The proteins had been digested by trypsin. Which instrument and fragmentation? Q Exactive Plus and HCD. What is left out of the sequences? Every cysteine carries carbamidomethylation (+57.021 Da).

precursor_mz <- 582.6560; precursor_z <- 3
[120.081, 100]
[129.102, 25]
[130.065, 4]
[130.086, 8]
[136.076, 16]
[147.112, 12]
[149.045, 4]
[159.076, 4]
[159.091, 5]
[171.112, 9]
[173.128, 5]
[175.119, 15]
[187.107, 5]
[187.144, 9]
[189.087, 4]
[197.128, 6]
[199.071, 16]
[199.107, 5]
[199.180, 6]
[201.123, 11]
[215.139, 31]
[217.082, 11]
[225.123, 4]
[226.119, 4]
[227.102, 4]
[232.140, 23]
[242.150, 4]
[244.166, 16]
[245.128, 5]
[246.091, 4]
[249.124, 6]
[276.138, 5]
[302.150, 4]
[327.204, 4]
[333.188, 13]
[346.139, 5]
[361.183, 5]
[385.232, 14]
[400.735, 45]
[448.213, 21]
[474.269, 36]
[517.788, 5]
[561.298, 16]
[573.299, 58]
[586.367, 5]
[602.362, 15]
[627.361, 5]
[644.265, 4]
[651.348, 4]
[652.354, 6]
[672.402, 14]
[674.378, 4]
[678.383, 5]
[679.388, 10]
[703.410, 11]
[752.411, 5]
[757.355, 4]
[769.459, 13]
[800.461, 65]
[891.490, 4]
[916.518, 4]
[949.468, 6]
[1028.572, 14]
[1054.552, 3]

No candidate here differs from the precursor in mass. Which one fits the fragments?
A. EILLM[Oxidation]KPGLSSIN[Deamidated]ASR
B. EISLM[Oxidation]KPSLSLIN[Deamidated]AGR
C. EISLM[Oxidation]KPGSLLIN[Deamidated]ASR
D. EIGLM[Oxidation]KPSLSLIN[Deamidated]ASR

The answer is C. Matched fragment ions of the b and y series: 5 for A, 5 for B, 8 for C and 6 for D.

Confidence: near certain, 99%
Fragment matches: y1 175.119 | a2 215.139 | b2-H2O 225.123 | y3 333.188 | y7-H2O++ 385.232 | y4 448.213 | y5 561.298 | y12++ 652.354 | y6 674.378 | y14++ 752.411 | y7-H2O 769.459 | y10 1028.572 | b10-H2O 1054.552